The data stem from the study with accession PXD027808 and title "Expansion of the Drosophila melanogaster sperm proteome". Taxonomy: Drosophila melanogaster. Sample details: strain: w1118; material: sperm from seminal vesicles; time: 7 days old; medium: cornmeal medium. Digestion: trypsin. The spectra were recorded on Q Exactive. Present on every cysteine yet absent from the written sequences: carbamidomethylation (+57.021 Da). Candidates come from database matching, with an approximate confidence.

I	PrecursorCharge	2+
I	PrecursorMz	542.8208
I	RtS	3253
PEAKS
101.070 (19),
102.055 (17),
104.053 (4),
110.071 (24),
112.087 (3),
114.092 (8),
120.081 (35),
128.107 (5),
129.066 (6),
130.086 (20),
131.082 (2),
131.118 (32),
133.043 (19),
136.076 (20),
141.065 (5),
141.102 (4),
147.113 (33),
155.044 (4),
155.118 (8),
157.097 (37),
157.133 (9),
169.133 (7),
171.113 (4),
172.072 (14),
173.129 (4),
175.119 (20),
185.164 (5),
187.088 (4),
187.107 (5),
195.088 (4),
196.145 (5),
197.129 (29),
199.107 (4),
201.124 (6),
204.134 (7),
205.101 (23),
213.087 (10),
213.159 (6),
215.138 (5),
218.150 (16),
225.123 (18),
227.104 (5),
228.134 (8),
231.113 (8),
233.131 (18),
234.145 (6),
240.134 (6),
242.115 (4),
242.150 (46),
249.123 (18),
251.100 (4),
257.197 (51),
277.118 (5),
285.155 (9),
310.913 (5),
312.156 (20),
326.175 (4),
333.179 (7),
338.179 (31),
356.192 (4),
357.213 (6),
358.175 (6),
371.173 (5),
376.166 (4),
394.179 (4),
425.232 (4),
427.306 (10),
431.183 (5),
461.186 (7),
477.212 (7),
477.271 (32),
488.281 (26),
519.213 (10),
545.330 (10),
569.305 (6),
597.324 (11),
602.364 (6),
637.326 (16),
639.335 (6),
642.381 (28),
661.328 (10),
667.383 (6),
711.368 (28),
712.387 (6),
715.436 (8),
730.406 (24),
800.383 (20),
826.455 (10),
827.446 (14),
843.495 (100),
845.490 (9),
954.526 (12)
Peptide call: QIQGILVEGK (confidence 70%); IQQGILVEGK (confidence 30%)
Two adjacent residues could be the other way round.
Measured neutral mass: 1083.627 Da
Annotated peaks for the first candidate:
843.495: y8
242.150: b2
147.113: y1
130.086: y1-NH3
101.070: a1
225.123: b2-NH3
102.055: Imm-E
545.330: y5
715.436: y7
204.134: y2
333.179: y3
187.107: y2-NH3